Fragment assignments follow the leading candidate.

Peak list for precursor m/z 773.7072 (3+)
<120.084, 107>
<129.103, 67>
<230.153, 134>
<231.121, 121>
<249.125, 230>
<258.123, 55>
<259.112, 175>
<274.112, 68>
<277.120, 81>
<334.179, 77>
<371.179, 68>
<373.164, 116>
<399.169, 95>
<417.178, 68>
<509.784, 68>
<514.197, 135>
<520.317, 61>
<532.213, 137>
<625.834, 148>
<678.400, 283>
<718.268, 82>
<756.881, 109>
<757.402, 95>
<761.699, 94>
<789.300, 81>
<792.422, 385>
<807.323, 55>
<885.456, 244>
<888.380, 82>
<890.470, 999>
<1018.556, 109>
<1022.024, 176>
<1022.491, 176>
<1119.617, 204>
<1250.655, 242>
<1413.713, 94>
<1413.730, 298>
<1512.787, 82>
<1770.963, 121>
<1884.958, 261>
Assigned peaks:
249.125: a2
258.123: internal-WA
259.112: b2-H2O
277.120: b2
334.179: internal-AVY
417.178: b4-H2O
509.784: y9++
520.317: y4
532.213: b5-H2O
625.834: y11++
678.400: y6
792.422: y14++
807.323: b7
885.456: y15++
888.380: b8-H2O
890.470: y8
1018.556: y9
1022.024: y18++
1119.617: y10
1250.655: y11
1413.713: y12
1512.787: y13
1884.958: y16
Best match: EFGTDWAVYMTKPDGTFVVR (prob. 99%)
PTMs: none
Elemental formula: C107H155N25O31S
Theoretical neutral mass: 2318.1042 Da
Mass error: -1.9 ppm
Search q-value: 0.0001

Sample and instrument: Proteolytic enzyme: trypsin.